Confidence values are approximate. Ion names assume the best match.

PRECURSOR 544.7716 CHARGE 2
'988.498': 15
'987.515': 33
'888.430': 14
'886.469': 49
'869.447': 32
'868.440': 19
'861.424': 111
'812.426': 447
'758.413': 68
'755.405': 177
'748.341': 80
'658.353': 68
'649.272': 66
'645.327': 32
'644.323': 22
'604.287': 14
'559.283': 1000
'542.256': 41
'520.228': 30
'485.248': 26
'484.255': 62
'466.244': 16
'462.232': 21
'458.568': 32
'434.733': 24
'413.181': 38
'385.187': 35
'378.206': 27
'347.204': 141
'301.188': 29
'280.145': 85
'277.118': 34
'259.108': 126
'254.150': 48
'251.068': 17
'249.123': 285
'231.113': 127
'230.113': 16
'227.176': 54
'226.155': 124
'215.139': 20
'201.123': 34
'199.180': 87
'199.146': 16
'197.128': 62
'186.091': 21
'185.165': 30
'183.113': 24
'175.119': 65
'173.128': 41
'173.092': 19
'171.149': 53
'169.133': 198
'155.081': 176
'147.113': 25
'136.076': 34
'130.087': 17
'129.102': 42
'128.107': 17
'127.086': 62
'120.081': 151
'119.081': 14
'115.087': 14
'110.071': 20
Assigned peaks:
- 175.119: y1 +R
- 347.204: y3 +TA
- 462.232: y4 +D
- 559.283: y5 +P
- 280.145: y5++
- 658.353: y6 +V
- 755.405: y7 +P
- 378.206: y7++
- 812.426: y8 +G
- 277.118: b2 +EF
- 542.256: y5-NH3
- 259.108: b2-H2O
- 413.181: b4-H2O
- 249.123: a2
- 127.086: int. GP-CO
- 155.081: int. GP
- 169.133: int. PV-CO
- 173.092: int. TA
- 197.128: int. PV
- 254.150: int. GPV
- 120.081: Imm-F
Best hit: EFGPVPDTAR
Match confidence: 99%
Molecular formula: C48H73N13O16
Monoisotopic mass: 1087.5298 Da
Error: -1.1 ppm
Matched intensity: 66%
Observed mass: 1087.529 Da
Cleavage: one end was not made by the enzyme
Residues whose order the peaks leave open: E1-F2, T8-A9

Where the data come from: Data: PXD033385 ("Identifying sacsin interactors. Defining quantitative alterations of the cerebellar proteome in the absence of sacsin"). Organisms in this study: Homo sapiens and Mus musculus. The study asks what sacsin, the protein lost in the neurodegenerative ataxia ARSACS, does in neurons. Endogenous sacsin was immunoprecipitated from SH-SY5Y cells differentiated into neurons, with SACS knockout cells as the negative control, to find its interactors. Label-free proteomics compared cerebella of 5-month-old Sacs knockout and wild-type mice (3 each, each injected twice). Conditions of this sample: strain: C57BL/6; material: cerebellum; genotype: Sacs knockout; extract: whole tissue lysate (8 M urea); method: Orbitrap Exploris 480. Proteins were digested with trypsin. Ion dissociation was performed by HCD.